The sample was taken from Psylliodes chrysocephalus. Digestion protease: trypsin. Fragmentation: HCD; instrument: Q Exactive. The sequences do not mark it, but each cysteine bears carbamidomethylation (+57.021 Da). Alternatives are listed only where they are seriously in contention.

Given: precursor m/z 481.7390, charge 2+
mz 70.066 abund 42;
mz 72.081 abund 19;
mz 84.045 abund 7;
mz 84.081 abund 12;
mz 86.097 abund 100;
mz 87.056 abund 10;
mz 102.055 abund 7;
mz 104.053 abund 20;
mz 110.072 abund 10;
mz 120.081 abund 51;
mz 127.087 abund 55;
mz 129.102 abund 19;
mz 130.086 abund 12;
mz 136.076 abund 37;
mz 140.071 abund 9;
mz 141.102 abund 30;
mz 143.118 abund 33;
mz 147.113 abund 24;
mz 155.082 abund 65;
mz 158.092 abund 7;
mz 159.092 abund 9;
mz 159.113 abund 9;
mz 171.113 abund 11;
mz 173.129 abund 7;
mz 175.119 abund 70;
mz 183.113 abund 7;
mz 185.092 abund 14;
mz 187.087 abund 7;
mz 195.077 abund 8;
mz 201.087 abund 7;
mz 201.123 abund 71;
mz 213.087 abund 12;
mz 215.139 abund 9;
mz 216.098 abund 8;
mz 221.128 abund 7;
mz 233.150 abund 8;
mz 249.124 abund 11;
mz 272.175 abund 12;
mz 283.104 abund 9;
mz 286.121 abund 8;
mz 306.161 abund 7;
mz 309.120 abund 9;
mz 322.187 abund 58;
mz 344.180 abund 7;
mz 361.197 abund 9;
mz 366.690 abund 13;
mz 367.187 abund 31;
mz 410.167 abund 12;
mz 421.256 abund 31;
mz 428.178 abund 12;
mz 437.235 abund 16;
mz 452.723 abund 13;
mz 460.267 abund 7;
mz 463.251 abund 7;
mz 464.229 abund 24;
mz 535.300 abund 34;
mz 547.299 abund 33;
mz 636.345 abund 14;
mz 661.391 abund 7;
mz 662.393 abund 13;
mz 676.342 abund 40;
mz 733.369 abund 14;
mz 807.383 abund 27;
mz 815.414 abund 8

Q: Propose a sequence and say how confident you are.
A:
- (-17.03)-QTNTNVFR [near certain]

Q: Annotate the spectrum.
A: V immonium 72.081, a1 84.045, N immonium 87.056, F immonium 120.081, y1-NH3 158.092, y1 175.119, a2 185.092, b2-H2O 195.077, b2 213.087, b3-H2O 309.120, y2 322.187, y6-H2O++ 366.690, y6-NH3++ 367.187, b4-H2O 410.167, y3 421.256, b4 428.178, y4 535.300, y5 636.345, y6-NH3 733.369